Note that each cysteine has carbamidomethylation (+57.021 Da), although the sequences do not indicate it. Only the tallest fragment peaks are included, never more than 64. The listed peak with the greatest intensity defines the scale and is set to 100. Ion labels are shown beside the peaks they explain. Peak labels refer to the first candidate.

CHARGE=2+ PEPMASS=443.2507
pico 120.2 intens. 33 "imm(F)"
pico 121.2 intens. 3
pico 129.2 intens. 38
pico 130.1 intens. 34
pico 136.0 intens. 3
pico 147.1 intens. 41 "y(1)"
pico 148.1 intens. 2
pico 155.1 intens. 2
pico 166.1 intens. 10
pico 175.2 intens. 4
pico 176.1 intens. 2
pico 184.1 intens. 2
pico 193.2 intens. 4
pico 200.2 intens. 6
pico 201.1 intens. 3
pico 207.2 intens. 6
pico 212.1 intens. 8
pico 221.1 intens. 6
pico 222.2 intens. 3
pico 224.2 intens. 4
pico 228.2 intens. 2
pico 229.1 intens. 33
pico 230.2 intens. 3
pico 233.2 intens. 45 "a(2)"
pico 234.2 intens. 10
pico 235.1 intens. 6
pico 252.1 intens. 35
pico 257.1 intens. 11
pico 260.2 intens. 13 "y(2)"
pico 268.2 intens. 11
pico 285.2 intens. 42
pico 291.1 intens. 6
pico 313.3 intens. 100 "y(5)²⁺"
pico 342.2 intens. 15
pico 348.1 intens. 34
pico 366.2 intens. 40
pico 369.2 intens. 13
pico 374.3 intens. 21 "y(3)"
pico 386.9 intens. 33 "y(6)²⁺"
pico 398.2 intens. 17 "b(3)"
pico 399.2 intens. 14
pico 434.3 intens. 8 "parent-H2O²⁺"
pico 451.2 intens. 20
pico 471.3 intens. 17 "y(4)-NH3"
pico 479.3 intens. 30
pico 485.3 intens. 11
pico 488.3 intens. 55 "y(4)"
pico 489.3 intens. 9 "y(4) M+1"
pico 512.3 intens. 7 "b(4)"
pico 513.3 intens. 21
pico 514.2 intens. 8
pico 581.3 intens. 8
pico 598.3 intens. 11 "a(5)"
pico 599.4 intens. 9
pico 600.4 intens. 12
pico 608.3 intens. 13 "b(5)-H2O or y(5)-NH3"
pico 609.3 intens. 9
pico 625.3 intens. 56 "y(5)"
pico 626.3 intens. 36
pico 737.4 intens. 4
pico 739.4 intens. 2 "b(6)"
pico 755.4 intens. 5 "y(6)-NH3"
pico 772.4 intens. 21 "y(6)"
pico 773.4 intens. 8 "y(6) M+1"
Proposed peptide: IFHNNIK
Match probability: 99%
Lower-ranked matches: nothing close
Mods: none
Calculated mass: 884.4868 Da
Backbone bonds with an ion: 6 of 6
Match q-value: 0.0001
Protein: Propionyl-CoA carboxylase beta chain (MSMEG_1813, A0QTE7)
Protein's organism: Mycolicibacterium smegmatis
Stretches of unproven order: none

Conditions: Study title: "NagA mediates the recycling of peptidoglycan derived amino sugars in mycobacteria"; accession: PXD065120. Sample: Mycolicibacterium smegmatis. Sample conditions: material: whole cells; medium: Middlebrook 7H9; time: mid-exponential phase (OD600 0.8); genotype: nagA deletion mutant. Cleavage enzyme: trypsin. Data acquired on Orbitrap Fusion. Expect fragment mass errors of up to 0.5 m/z.